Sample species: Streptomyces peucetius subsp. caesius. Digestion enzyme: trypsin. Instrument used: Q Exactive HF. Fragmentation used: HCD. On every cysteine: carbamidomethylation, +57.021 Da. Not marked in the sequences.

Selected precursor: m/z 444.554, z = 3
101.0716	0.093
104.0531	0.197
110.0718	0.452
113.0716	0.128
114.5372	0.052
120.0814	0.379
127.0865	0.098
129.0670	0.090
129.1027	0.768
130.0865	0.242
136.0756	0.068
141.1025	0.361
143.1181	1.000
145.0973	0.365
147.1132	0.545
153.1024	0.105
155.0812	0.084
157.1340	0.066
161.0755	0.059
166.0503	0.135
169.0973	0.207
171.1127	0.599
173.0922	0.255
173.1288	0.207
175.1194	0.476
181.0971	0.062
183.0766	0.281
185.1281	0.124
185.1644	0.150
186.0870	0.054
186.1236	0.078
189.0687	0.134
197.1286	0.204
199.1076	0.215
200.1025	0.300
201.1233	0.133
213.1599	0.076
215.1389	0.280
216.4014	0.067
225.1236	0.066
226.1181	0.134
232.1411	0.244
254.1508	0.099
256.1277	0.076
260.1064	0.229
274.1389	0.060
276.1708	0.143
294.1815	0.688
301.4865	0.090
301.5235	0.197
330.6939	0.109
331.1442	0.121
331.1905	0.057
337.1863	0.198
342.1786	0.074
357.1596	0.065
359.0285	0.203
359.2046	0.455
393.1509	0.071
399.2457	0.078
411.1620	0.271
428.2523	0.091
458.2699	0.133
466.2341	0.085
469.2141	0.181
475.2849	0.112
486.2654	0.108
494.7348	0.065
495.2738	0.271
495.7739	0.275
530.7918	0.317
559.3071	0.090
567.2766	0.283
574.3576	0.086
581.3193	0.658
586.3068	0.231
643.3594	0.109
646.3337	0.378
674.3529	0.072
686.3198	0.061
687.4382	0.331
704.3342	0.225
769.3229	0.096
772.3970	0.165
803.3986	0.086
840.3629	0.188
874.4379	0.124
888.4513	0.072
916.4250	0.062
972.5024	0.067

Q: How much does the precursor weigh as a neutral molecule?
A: Subtract 1.00728 from the m/z and multiply the result by 3: 1330.640 Da.

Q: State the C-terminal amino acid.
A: The residue is lysine (K).

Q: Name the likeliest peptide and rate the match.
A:
* TPAGMAVHTGDFK (99%)

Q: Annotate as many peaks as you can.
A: imm(M) at 104.0531; imm(H) at 110.0718; imm(F) at 120.0814; y1-H2O at 129.1027; y1-NH3 at 130.0865; y1 at 147.1132; a2 at 171.1127; b2-H2O at 181.0971; b2 at 199.1076; internal-PAG at 226.1181; internal-AGM at 260.1064; y2-H2O at 276.1708; y2 at 294.1815; internal-AGMA at 331.1442; internal-PAGM at 357.1596; internal-HTGD at 411.1620; y4 at 466.2341; y9-NH3^2 at 494.7348; y5 at 567.2766; y6-H2O at 686.3198; y6 at 704.3342; y7 at 803.3986; y8 at 874.4379

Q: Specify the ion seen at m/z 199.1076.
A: The ion b2 accounts for m/z 199.1076: the first 2 residues (TP), charge 1+.

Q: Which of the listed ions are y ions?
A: y1, y2, y4, y5, y6, y7 and y8.